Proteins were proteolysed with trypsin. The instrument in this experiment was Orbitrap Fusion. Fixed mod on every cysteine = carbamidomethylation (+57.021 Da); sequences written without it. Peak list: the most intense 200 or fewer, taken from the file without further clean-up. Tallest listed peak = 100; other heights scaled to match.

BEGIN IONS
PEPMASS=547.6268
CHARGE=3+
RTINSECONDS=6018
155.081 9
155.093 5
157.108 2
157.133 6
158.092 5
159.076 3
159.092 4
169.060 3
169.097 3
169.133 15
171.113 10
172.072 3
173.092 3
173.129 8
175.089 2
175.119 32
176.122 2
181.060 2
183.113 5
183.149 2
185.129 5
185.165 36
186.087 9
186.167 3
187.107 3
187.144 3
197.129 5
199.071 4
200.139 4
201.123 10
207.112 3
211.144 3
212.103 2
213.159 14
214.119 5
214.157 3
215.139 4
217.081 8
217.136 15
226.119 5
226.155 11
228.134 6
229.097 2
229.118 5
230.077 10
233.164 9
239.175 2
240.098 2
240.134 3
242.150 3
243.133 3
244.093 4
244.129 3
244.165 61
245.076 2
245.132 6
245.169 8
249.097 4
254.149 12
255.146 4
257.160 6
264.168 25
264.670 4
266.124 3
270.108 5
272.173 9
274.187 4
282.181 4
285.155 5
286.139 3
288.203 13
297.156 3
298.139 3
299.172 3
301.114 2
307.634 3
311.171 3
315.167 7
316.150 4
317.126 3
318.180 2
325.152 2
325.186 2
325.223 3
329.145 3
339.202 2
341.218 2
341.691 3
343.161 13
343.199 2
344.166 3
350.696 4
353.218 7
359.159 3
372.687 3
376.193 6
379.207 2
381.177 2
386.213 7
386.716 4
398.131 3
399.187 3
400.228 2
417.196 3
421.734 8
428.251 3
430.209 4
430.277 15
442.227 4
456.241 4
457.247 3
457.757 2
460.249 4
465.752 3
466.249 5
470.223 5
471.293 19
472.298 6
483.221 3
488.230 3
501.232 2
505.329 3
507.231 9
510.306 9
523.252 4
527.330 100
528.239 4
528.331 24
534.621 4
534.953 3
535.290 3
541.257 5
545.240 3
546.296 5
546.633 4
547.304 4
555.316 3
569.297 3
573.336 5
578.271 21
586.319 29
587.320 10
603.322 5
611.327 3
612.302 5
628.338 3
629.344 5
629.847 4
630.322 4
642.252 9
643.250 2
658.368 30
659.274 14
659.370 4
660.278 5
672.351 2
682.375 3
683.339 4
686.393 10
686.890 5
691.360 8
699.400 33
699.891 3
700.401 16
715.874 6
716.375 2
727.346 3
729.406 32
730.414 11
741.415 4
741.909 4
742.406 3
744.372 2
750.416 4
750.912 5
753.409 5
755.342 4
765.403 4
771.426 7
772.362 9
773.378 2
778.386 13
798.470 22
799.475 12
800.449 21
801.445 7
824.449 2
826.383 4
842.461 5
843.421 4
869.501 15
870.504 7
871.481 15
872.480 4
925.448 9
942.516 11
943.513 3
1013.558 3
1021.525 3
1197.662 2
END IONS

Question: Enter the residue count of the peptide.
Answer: 16 residues in total.

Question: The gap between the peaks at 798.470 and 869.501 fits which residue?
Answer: The two peaks differ by 71.031; this matches alanine (A), residue mass 71.037.

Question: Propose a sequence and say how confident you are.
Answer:
1. LMGQDNIAVLDGGLPK, probability 0.99

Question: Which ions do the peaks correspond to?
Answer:
m/z 244.165: y2 +PK
m/z 471.293: y5 +GGL
m/z 586.319: y6 +D
m/z 699.400: y7 +L
m/z 798.470: y8 +V
m/z 869.501: y9 +A
m/z 466.249: y14^3
m/z 245.132: b2 +LM
m/z 430.209: b4 +GQ
m/z 545.240: b5 +D
m/z 659.274: b6 +N
m/z 772.362: b7 +I
m/z 226.155: y2-18
m/z 569.297: y6-17
m/z 285.155: y6-17^2
m/z 682.375: y7-17
m/z 341.691: y7-17^2
m/z 642.252: b6-17
m/z 755.342: b7-17
m/z 826.383: b8-17
m/z 925.448: b9-17
m/z 217.136: a2
m/z 744.372: a7
m/z 228.134: int(GGL)
m/z 230.077: int(DGG)
m/z 286.139: int(LDG)
m/z 299.172: int(NIA)
m/z 301.114: int(GQD)
m/z 317.126: int(MGQ)
m/z 325.186: int(GGLP)
m/z 343.161: int(DNI)
m/z 245.169: y2 iso1
m/z 344.166: int(DNI) iso1
m/z 472.298: y5 iso1
m/z 587.320: y6 iso1
m/z 643.250: b6-17 iso1
m/z 660.278: b6 iso1
m/z 700.401: y7 iso1
m/z 799.475: y8 iso1
m/z 870.504: y9 iso1
Further peaks fit a co-eluting peptide: IVSLDTAAAAAMPGVVR [z=3] - y1 175.119, b2 213.159, y2 274.187, y4 430.277, y5 527.330, b6 629.344, y6 658.368, y7 729.406, b8 771.426, b9 842.461, y9 871.481, y10 942.516, y11 1013.558